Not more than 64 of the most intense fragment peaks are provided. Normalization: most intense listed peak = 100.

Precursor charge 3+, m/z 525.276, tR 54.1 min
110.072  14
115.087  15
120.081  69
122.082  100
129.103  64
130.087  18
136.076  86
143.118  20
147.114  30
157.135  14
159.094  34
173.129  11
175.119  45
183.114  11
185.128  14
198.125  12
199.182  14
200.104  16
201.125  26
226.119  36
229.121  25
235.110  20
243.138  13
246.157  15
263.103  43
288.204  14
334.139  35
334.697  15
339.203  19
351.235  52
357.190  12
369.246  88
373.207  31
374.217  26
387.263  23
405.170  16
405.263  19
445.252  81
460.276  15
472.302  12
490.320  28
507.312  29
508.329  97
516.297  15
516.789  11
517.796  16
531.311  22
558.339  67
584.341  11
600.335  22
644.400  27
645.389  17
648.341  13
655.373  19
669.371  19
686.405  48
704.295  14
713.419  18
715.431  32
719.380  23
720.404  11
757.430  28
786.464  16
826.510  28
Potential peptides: {"LDWSDSLAQLAQAR": 0.99}
Calculated mass: 1572.7896 Da
Explained intensity: 24%
Cleavages seen: 9 of 13
Fragment ions: 159.094 -> imm. W; 175.119 -> y1; 201.125 -> a2; 229.121 -> b2; 246.157 -> y2; 357.190 -> y3-17; 374.217 -> y3; 445.252 -> y4; 558.339 -> y5; 669.371 -> y6-17; 686.405 -> y6; 704.295 -> b6; 757.430 -> y7

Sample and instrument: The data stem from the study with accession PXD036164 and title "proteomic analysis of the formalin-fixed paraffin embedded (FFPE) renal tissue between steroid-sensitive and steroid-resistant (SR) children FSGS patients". Organism: Homo sapiens. Sample conditions: material: kidney biopsy, formalin-fixed paraffin-embedded; clinical group: focal segmental glomerulosclerosis (children). Enzymatic digestion was performed using trypsin. Peptides were fragmented with HCD and the spectra were recorded on Q Exactive HF.